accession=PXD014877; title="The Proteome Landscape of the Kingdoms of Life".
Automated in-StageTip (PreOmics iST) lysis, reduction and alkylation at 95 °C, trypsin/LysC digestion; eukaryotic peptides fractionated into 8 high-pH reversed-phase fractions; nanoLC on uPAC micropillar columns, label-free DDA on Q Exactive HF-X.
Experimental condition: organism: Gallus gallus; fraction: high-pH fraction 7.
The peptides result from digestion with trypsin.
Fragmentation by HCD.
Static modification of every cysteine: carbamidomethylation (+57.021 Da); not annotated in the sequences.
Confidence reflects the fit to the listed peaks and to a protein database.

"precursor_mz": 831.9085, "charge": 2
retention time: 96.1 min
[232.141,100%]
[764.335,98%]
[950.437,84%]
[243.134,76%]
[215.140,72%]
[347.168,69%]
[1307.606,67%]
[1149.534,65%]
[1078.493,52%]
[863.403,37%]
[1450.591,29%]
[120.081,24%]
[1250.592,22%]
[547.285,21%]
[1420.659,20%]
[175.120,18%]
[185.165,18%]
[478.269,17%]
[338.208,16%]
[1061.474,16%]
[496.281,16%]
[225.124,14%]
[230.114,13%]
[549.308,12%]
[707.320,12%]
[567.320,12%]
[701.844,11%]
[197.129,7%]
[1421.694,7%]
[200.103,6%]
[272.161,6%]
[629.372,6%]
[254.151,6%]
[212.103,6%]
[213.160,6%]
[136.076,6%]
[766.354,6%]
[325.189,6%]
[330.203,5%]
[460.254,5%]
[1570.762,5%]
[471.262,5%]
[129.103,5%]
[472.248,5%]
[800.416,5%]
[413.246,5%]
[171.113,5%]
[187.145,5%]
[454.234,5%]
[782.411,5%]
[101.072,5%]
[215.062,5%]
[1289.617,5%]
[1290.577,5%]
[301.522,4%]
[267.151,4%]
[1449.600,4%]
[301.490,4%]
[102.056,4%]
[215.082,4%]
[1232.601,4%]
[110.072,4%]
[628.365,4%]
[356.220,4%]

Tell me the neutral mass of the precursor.
1661.802 Da, i.e. (m/z − 1.00728) × 2.

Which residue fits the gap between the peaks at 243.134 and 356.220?
Gap of 113.086 observed, consistent with residue mass 113.084 for leucine or isoleucine (L/I).

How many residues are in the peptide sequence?
Its length is 16 residues.

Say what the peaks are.
ion	m/z
y1 +R	175.120
y2 +G	232.141
y3 +D	347.168
y4 +I	460.254
y5 +S	547.285
y6 +C	707.320
y7 +G	764.335
y8 +V	863.403
y9 +S	950.437
y10 +Q	1078.493
y11 +A	1149.534
y12 +T	1250.592
y13 +G	1307.606
b2 +EI	243.134
b3 +L	356.220
b4 +G	413.246
b8	800.416
y10-NH3	1061.474
y13-NH3	1290.577
y14-H2O^2+	701.844
b2-H2O	225.124
b3-H2O	338.208
b5-H2O	496.281
b6-H2O	567.320
b8-H2O	782.411
a1	102.056
a2	215.140
internal LG	171.113
internal AQ	200.103
internal GTA-H2O	212.103
internal GTA	230.114
internal LGT-H2O	254.151
internal LGT	272.161
immonium Q	101.072

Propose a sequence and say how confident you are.
EILGTAQSVGCSIDGR (99%)

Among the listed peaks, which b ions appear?
b2, b3, b4 and b8.

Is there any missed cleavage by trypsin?
None were missed.

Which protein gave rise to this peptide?
Large ribosomal subunit protein uL11 (RPL12, E1BTG1, Gallus gallus), residues 131 to 146.